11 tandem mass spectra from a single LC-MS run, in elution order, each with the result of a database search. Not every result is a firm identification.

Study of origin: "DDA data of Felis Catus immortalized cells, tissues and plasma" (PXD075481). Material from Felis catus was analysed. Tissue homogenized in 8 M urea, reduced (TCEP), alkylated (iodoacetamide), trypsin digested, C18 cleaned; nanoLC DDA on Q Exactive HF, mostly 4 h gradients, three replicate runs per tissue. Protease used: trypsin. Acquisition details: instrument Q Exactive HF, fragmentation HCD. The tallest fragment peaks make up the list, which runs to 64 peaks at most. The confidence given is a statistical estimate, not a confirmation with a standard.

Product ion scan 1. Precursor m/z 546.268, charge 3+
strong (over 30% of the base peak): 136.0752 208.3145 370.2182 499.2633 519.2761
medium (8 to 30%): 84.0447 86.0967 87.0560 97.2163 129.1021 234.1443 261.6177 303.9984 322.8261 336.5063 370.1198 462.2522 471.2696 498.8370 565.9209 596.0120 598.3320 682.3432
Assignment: RAAAEVNQDYGLDSK (0.99)
Calculated mass: 1635.7853 Da; Order not fixed by the main ion series: R1-A4, N7-D9, L12-D13, S14-K15
Identified fragments:
E-H2O immonium 84.0447
L/I immonium 86.0967
N immonium 87.0560
y1-H2O 129.1021
Y immonium 136.0752
y2 234.1443
b4 370.2182
y4 462.2522
a5 471.2696
b5 499.2633
y5 519.2761
b6 598.3320
y6 682.3432

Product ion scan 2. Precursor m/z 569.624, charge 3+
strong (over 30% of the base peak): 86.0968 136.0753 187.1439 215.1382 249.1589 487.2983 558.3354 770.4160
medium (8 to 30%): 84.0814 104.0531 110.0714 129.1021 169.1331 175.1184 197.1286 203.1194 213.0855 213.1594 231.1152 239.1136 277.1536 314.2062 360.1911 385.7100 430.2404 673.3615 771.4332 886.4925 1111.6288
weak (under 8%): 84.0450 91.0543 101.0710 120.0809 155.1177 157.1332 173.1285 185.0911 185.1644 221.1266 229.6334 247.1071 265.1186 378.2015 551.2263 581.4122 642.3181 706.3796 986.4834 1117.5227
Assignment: LYTLVMTDPDAPSRK (0.99)
Calculated mass: 1705.8709 Da; Order not fixed by the main ion series: L1-Y2, L4-V5, T7-D8, P12-K15
Identified fragments:
K-NH3 immonium 84.0814
L/I immonium 86.0968
M immonium 104.0531
y1-H2O 129.1021
Y immonium 136.0753
int PS 185.0911
int LV-CO 185.1644
int TL-CO 187.1439
int TL-H2O 197.1286
int VM-CO 203.1194
int DP 213.0855
int LV 213.1594
int TL 215.1382
int VM 231.1152
int YT-H2O 247.1071
a2 249.1589
int YT 265.1186
b2 277.1536
int TLV 314.2062
b3-H2O 360.1911
b3 378.2015
y7(2+) 385.7100
y4 487.2983
y5 558.3354
y6 673.3615
y7 770.4160
y9 986.4834
y10 1117.5227

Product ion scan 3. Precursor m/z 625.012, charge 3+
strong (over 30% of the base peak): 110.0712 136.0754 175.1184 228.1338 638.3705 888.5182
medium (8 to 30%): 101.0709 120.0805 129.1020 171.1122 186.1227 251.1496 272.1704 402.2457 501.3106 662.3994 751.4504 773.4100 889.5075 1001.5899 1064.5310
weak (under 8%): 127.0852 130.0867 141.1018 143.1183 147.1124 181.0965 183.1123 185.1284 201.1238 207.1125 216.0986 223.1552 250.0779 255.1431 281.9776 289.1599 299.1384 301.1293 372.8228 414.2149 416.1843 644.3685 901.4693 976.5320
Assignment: LGSQSVYHLHIHVLGGR (0.99)
Calculated mass: 1872.0118 Da; Order not fixed by the main ion series: L1-G2, S3-H8
Identified fragments:
Q immonium 101.0709
H immonium 110.0712
Y immonium 136.0754
a2 143.1183
b2 171.1122
y1 175.1184
int SQ 216.0986
int HL-CO 223.1552
int LGG 228.1338
int HL 251.1496
y3 289.1599
int YH 301.1293
y4 402.2457
int YHL 414.2149
y5 501.3106
y6 638.3705
y7 751.4504
y8 888.5182
y9 1001.5899

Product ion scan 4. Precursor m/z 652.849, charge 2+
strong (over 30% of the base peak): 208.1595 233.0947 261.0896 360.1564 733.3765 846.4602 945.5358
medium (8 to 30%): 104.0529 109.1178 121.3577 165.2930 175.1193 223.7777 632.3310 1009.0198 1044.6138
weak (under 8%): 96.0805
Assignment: MEVVLTSEQLR (0.99)
Calculated mass: 1303.6806 Da; Order not fixed by the main ion series: M1-E2, S7-L10
Identified fragments:
M immonium 104.0529
y1 175.1193
a2 233.0947
b2 261.0896
b3 360.1564
y5 632.3310
y6 733.3765
y7 846.4602
y8 945.5358
y9 1044.6138

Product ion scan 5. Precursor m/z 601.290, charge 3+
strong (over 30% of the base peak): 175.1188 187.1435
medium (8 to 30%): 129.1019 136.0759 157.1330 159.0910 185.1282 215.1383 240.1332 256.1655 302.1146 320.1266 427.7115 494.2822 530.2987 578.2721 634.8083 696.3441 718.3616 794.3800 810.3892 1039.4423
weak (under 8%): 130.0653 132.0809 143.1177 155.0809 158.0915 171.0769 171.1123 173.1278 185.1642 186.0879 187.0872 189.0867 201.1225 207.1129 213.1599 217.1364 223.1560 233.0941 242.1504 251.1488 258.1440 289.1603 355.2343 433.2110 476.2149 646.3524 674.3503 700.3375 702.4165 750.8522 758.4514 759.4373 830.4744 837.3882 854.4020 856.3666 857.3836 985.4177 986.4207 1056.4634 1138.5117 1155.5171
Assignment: TLSTMIVSDTSGDYRR (0.99)
Calculated mass: 1800.8676 Da; Order not fixed by the main ion series: T1-L2, S8-D9, T10-D13, Y14-R15
Identified fragments:
Y immonium 136.0759
y1-NH3 158.0915
int ST-H2O 171.0769
int LS-CO 173.1278
y1 175.1188
int IV-CO 185.1642
a2 187.1435
int ST 189.0867
int LS 201.1225
int IV 213.1599
b2 215.1383
int TM 233.0941
int STM-H2O 302.1146
int STM 320.1266
y7(2+) 427.7115
int LSTM 433.2110
y8-H2O(2+) 476.2149
y3 494.2822
y10(2+) 578.2721
y11(2+) 634.8083
y12(2+) 700.3375
y13(2+) 750.8522
y14(2+) 794.3800
y7-NH3 837.3882
y7 854.4020
y9-NH3 1039.4423
y9 1056.4634
y10-NH3 1138.5117
y10 1155.5171

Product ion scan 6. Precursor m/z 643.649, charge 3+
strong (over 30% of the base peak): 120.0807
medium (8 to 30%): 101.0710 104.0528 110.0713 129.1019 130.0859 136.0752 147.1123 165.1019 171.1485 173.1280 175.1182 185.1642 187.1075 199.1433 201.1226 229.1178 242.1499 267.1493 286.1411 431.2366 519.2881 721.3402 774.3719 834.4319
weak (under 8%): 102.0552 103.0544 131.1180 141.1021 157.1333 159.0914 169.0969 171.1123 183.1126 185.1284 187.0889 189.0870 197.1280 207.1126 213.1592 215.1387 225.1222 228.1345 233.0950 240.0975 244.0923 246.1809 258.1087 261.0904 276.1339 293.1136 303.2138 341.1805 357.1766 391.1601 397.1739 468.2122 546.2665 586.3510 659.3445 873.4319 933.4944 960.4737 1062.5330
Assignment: LQQELDDLTVDLDQQR (0.90)
Calculated mass: 1927.9487 Da; Order not fixed by the main ion series: L1-Q2, Q3-T9
Identified fragments:
Q immonium 101.0710
E immonium 102.0552
y1 175.1182
b2-NH3 225.1222
b2 242.1499
y3 431.2366
y4 546.2665
y5 659.3445
y6 774.3719
y7 873.4319

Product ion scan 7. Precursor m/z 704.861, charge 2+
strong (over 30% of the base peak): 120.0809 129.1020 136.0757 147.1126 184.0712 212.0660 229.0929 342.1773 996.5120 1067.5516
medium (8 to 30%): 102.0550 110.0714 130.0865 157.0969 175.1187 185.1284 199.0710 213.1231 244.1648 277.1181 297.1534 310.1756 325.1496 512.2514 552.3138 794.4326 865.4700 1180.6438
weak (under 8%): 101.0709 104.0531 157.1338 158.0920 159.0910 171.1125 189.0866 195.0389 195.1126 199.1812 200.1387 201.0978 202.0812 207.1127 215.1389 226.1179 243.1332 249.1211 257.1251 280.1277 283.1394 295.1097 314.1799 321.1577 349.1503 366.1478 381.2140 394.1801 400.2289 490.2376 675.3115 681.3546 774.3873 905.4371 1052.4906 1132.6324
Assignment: NNIAMALELTYR (0.99)
Calculated mass: 1407.7180 Da; Order not fixed by the main ion series: L9-Y11
Identified fragments:
E immonium 102.0550
M immonium 104.0531
Y immonium 136.0757
int IA-CO 157.1338
y1-NH3 158.0920
y1 175.1187
int IA 185.1284
a2 201.0978
b2-NH3 212.0660
int LT 215.1389
b2 229.0929
int LE 243.1332
a3 314.1799
y2-NH3 321.1577
b3-NH3 325.1496
b3 342.1773
y4 552.3138
y5 681.3546
y6 794.4326
y7 865.4700
y8 996.5120
y9 1067.5516
y10 1180.6438
Probable co-eluting peptide: GVNSFMVYMAYK, 2+, precursor 705.33. Ions: y1 147.1126, b2 157.0969, y2 310.1756, y3 381.2140, y4 512.2514, y5 675.3115, y6 774.3873, y8 1052.4906

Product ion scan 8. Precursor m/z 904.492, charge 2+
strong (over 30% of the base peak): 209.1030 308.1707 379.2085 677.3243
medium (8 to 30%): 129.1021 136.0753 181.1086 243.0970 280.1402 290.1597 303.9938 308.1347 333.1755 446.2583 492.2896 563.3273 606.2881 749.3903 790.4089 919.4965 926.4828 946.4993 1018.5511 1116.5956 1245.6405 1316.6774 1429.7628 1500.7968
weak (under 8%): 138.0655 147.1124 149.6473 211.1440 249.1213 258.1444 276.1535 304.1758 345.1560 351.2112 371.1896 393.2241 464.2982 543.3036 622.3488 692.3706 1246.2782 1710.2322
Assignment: VAHALAEGLGVIAC(+57.02)IGEK (0.99)
Calculated mass: 1806.9662 Da; Order not fixed by the main ion series: V1-H3
Identified fragments:
y1-H2O 129.1021
y1 147.1124
int AH-CO 181.1086
int AH 209.1030
y2-H2O 258.1444
y2 276.1535
int AHA 280.1402
b3-H2O 290.1597
b3 308.1707
y3 333.1755
int IAC(+57.02) 345.1560
a4 351.2112
int LAEG 371.1896
b4 379.2085
int AHAL 393.2241
y4 446.2583
a5 464.2982
b5 492.2896
b6 563.3273
y5 606.2881
y6 677.3243
b7 692.3706
b8 749.3903
y7 790.4089
b10 919.4965
y9 946.4993
b11 1018.5511
y11 1116.5956
y12 1245.6405
y13 1316.6774
y14 1429.7628
y15 1500.7968

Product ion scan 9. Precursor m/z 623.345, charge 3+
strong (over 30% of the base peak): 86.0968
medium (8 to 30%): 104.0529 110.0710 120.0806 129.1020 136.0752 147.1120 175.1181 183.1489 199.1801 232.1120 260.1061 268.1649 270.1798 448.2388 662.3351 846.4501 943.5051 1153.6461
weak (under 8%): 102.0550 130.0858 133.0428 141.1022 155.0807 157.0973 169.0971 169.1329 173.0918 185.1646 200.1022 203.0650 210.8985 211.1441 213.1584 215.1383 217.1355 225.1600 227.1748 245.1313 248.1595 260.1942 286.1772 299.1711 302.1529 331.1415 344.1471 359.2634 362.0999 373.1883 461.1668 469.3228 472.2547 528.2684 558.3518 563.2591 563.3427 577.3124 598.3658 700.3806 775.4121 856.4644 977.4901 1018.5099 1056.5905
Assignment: ATLVC(+57.02)VAPLSGVHFQLR (0.99)
Calculated mass: 1867.0138 Da; Order not fixed by the main ion series: A1-T2, V4-A7, G11-V12, H13-L16
Identified fragments:
L/I immonium 86.0968
H immonium 110.0710
F immonium 120.0806
C(cam) immonium 133.0428
int AP-CO 141.1022
b2-H2O 155.0807
int AP 169.0971
b2 173.0918
y1 175.1181
int PL-CO 183.1489
int LV-CO 185.1646
int PL 211.1441
int LV 213.1584
int TL 215.1383
int VC(+57.02)-CO 232.1120
int VC(+57.02) 260.1061
b3-H2O 268.1649
b3 286.1772
int C(+57.02)VA 331.1415
int LVC(+57.02) 373.1883
y8(2+) 472.2547
y5 700.3806
y7 856.4644
y8 943.5051
y9 1056.5905
y10 1153.6461
Probable co-eluting peptide: VGLMAIVDEATK, 2+, precursor 623.84. Ions: y1 147.1120, b2 157.0973, y2 248.1595, b3 270.1798, y4 448.2388, y6 662.3351, y7 775.4121, y8 846.4501, y9 977.4901

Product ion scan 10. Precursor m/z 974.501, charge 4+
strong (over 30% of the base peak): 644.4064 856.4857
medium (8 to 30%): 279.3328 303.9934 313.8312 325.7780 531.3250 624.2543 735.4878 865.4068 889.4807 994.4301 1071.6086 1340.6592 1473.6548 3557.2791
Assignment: LHDEEIQELQAQIQDQHVQIDVDVSKPDLTAALR (0.60)
Identified fragments:
y5 531.3250
b5 624.2543
y6 644.4064
y8 856.4857
b7 865.4068
b8 994.4301
y10 1071.6086

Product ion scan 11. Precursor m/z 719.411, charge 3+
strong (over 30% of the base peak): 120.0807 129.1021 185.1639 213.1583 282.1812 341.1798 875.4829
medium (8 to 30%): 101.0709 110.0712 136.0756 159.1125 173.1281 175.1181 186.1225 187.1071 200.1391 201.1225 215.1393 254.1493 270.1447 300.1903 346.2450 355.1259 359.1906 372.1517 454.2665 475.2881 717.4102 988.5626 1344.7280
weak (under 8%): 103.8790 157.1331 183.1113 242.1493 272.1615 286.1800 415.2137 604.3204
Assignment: VLSVTAIQENLISALEEAKK (0.90)
Calculated mass: 2155.2100 Da; Order not fixed by the main ion series: V1-L2, V4-Q8, E9-L11, S13-A14, A18-K20
Identified fragments:
Q immonium 101.0709
y1-H2O 129.1021
int SV-CO 159.1125
int LS-CO 173.1281
int LS-H2O 183.1113
a2 185.1639
int SV 187.1071
int AK 200.1391
int LS 201.1225
b2 213.1583
int IQ 242.1493
int VTA-H2O 254.1493
int VTA 272.1615
b3-H2O 282.1812
b3 300.1903
y3 346.2450
int SVTA 359.1906
int QEN 372.1517
y4 475.2881
y5 604.3204
y6 717.4102
y8 875.4829
y9 988.5626
y12 1344.7280